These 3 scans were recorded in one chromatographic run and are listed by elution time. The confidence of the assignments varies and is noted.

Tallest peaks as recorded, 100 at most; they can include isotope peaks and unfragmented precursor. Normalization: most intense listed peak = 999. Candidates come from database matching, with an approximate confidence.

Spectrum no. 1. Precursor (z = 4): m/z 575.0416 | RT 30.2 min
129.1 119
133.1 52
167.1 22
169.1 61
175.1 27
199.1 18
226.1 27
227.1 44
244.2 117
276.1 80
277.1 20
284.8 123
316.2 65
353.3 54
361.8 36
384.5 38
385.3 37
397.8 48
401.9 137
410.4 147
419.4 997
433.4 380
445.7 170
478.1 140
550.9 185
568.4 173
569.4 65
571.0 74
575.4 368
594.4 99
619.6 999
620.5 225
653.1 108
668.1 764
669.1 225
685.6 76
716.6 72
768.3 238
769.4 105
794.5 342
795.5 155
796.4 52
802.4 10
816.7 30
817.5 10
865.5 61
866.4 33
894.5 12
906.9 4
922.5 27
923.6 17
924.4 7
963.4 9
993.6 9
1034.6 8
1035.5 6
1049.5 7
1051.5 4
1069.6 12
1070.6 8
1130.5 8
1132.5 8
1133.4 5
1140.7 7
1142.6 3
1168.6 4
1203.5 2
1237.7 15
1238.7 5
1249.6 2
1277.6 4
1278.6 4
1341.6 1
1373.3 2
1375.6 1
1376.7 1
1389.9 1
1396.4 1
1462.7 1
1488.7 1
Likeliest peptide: unknown
Precursor neutral mass: 2296.137 Da

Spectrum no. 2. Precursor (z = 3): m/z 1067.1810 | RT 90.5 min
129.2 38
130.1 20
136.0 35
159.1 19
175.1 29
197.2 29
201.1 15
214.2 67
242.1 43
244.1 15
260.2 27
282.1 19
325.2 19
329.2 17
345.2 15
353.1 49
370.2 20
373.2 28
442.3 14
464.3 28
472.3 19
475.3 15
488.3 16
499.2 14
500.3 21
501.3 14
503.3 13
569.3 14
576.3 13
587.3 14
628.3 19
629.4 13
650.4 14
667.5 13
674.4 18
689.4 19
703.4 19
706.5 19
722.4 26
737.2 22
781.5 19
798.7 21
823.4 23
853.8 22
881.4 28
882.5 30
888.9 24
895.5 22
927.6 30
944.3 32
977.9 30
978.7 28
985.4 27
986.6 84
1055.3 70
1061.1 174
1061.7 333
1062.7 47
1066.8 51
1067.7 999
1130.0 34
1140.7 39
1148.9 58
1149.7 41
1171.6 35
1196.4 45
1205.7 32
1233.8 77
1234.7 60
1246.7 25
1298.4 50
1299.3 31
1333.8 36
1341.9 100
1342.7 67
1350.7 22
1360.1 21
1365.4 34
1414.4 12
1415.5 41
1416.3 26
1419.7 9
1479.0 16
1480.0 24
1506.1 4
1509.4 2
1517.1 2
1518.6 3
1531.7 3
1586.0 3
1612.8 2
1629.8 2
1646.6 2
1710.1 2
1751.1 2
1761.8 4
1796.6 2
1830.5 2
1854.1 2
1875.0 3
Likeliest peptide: QIGAFSEGIN[+0.9840]NLTHMLKEDDMFKDFAAR, weak; QIGAFSEGINN[+0.9840]LTHMLKEDDMFKDFAAR, very weak; QIGAFSEGINNLTHMLKEDDMFKDFAAR picked at isotope +1, very weak
From protein: Liprin-beta-1 (Ppfibp1, Q8C8U0)
Position in protein: 929-956
Precursor neutral mass: 3198.521 Da
Ion assignments for the first candidate:
- 159.1: y3(2+)
- 175.1: y1
- 214.2: a2
- 242.1: b2
- 282.1: b3-NH3
- 353.1: b4-NH3
- 370.2: b4
- 464.3: y4
- 499.2: b5-H2O
- 500.3: b5-NH3
- 576.3: a6
- 587.3: b6-NH3
- 689.4: y6-H2O
- 823.4: y21(3+)
- 927.6: y15(2+)
- 944.3: y24(3+)
- 977.9: y16(2+)
- 985.4: y8
- 1061.1: parent-H2O(3+)
- 1148.9: y19(2+)
- 1205.7: y20(2+)
- 1415.5: y24(2+)
- 1480.0: y26(2+)

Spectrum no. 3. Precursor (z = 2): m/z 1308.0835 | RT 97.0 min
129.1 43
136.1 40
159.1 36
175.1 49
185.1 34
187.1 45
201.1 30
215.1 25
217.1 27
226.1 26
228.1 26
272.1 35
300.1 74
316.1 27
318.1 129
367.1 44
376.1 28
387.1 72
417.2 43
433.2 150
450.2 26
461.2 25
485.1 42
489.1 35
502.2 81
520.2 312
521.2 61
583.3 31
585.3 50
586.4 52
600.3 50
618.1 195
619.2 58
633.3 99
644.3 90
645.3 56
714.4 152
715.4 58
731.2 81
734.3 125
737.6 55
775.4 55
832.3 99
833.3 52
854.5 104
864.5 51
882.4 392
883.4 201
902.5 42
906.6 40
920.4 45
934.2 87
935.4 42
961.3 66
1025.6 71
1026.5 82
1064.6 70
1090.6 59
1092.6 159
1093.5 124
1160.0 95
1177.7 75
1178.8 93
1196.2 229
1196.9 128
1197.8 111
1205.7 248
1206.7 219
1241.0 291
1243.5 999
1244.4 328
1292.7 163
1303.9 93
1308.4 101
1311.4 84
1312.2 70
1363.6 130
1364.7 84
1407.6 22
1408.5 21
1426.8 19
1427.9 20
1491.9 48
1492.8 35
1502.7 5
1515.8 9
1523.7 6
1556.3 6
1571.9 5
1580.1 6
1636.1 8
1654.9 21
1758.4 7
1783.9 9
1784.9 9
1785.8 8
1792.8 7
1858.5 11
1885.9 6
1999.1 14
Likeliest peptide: IWEREPAPLLSAQYETLSDS[+79.9663]DD, strong; IWEREPAPLLSAQYETLS[+79.9663]DSDD, very weak
The site of the modification is ambiguous.
Calculated mass: 2614.1476 Da
Bond coverage: 13 of 21
From protein: Nuclear receptor corepressor 1 (Ncor1, Q60974)
Position in protein: 2432-2453
Precursor neutral mass: 2614.152 Da
Ion assignments for the first candidate:
- 136.1: immonium Y
- 159.1: immonium W
- 272.1: a2
- 300.1: b2
- 318.1: y3-H3PO4
- 433.2: y4-H3PO4
- 520.2: y5-H3PO4
- 521.2: y5-H3PO4 isotope
- 585.3: b4
- 618.1: y5
- 619.2: y5 isotope
- 633.3: y6-H3PO4
- 714.4: b5
- 715.4: b5 isotope
- 731.2: y6
- 734.3: y7-H3PO4
- 832.3: y7
- 833.3: y7 isotope
- 854.5: a7
- 864.5: b7-H2O
- 882.4: b7
- 883.4: b7 isotope
- 961.3: y8
- 1026.5: y9-H3PO4
- 1064.6: a9
- 1092.6: b9
- 1093.5: b9 isotope
- 1177.7: a10
- 1205.7: b10
- 1206.7: b10 isotope
- 1292.7: b11
- 1363.6: b12
- 1364.7: b12 isotope
- 1491.9: b13
- 1492.8: b13 isotope
- 1654.9: b14
- 1783.9: b15
- 1784.9: b15 isotope

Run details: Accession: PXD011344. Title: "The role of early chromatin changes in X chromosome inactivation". Organism of origin: Mus musculus. Conditions of this sample: strain: TX1072 female embryonic stem cell line or derived clone; material: embryonic stem cell nuclear extract; extract: anti-FLAG immunoprecipitation, on-bead digest. Protein cleavage by trypsin. MS2 spectra: HCD, acquired on Orbitrap Fusion. Expect fragment mass errors of up to 0.5 m/z.